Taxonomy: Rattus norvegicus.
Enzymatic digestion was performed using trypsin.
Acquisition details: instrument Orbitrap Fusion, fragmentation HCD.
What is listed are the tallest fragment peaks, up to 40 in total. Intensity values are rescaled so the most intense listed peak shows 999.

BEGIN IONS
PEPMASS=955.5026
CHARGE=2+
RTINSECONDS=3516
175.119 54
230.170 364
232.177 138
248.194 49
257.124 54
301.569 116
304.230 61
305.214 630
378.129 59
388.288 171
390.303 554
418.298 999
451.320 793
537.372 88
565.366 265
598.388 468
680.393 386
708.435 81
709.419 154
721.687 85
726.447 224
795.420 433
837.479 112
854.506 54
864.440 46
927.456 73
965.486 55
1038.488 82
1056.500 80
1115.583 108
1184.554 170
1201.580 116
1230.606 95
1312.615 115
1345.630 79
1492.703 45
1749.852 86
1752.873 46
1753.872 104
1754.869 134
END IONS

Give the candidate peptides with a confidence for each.
[+304.2071]-LFDDC[+57.0215]TQQFK[+304.2071] (0.99)

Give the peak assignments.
[(257.12, "QQ internal"), (305.21, "whole tag"), (378.13, "FDD internal"), (390.30, "a(1)"), (418.30, "b(1)"), (451.32, "y(1)"), (537.37, "a(2)"), (565.37, "b(2)"), (598.39, "y(2)"), (680.39, "b(3)"), (708.44, "y(3)-H2O"), (709.42, "y(3)-NH3"), (726.45, "y(3)"), (795.42, "b(4)"), (837.48, "y(4)-NH3"), (854.51, "y(4)"), (1038.49, "b(6)-H2O"), (1056.50, "b(6)"), (1115.58, "y(6)"), (1184.55, "b(7)"), (1230.61, "y(7)"), (1312.62, "b(8)"), (1345.63, "y(8)"), (1492.70, "y(9)")]

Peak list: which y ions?
y1, y2, y3, y4, y6, y7, y8 and y9.

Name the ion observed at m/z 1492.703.
The ion y(9) gives the peak at m/z 1492.703; it corresponds to the last 9 residues (FDDCTQQFK), charge 1+.